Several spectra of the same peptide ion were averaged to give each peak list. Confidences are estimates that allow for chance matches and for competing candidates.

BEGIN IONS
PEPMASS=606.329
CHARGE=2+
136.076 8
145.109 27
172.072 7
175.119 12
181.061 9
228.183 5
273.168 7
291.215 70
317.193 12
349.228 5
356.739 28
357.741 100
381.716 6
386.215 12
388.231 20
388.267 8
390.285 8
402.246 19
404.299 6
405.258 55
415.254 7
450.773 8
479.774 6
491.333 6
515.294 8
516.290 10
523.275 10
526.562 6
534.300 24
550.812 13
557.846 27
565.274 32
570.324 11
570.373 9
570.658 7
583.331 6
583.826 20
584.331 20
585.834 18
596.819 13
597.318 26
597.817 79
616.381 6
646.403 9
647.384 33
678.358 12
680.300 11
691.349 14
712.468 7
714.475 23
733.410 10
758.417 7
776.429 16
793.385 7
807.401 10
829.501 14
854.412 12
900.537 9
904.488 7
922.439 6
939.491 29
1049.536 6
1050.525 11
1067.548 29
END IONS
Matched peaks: imm. Y 136.076, cleaved tag 145.109, b1 273.168, y1 291.215, y2-NH3 388.231, y2 405.258, y3-H2O 516.290, y3 534.300, b3 565.274, p-H2O++ 597.318, p-NH3++ 597.817, y4 647.384, b4 678.358, y5-H2O 758.417, y5 776.429, b5 807.401, y6 939.491
Best candidate: [iTRAQ4plex]-QYELENK[iTRAQ4plex], confident, 99%
Mods: an iTRAQ 4-plex tag on the N-terminus and an iTRAQ 4-plex tag on K7
Chemical formula: C48[13C]6H86N12[15N]2O17
Intensity explained: 43%
Stretches of unproven order: none

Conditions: The sample is from Plasmodium falciparum. Fragmentation technique: HCD.